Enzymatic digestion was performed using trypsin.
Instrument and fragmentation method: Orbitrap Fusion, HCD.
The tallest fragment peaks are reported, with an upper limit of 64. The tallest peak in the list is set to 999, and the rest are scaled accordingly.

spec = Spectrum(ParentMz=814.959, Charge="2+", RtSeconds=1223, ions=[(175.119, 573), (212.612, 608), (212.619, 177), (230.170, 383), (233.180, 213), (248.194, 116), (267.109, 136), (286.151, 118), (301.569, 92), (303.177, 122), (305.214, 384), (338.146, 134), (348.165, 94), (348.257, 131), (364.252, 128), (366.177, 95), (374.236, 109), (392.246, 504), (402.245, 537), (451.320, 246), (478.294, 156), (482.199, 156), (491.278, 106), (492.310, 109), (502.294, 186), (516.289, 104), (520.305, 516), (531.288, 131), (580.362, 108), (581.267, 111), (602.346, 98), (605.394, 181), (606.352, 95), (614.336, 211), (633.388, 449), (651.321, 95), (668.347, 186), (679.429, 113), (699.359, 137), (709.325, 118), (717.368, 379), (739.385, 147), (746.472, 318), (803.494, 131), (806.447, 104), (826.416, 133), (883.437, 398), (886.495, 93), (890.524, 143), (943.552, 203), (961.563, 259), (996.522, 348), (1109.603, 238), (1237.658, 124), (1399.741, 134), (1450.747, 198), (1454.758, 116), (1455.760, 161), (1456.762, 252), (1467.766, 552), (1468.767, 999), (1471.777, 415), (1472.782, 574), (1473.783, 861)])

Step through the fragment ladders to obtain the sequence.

The uncharged mass of the precursor at m/z 814.959 (2+) is 1627.903 Da.

y-ion ladder, read starting at the C-terminus, from H2O plus a proton (19.018):
y1 175.119: +156.101 = R
y2 303.177: +128.058 = Q
y3 402.245: +99.068 = V
y4 531.288: +129.043 = E
y5 668.347: +137.059 = H
y6 739.385: +71.038 = A
y7 826.416: +87.031 = S
y8 883.437: +57.021 = G
y9 996.522: +113.085 = L/I
y10 1109.603: +113.081 = L/I
y11 1237.658: +128.055 = Q
Going from the last y ion to the whole peptide (MH+): 391.25 = S with the terminal +304.21

Reading the b ions from the N-terminus, with a proton (1.007) as the start:
b1 392.246: +391.239 = S with the terminal +304.21
b2 520.305: +128.059 = Q
b3 633.388: +113.083 = L/I
b4 746.472: +113.084 = L/I
b5 803.494: +57.022 = G
b6 890.524: +87.030 = S
b7 961.563: +71.039 = A

Peptide matched to the spectrum: [TMTpro]-SQLLGSAHEVQR, computed mass 1627.897 Da. Telling L from I takes more than these masses.

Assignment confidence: almost certain
Ion assignments:
- 175.119: y1+
- 402.245: y3+
- 520.305: b2+
- 392.246: b1+
- 633.388: b3+
- 883.437: y8+
- 305.214: tag ion
- 996.522: y9+
- 746.472: b4+
- 961.563: b7+
- 1109.603: y10+
- 614.336: b9++
- 943.552: b7-H2O+
- 502.294: b2-H2O+
- 668.347: y5+
- 605.394: a3+
- 739.385: y6+
- 890.524: b6+
- 267.109: internal-HE
- 338.146: internal-AHE
- 826.416: y7+
- 531.288: y4+
- 803.494: b5+
- 364.252: a1+
- 1237.658: y11+
- 303.177: y2+
- 286.151: y2-NH3+
- 492.310: a2+
- 806.447: precursor-NH3++
- 366.177: internal-HEV
- 651.321: y5-NH3+
- 348.165: internal-HEV-H2O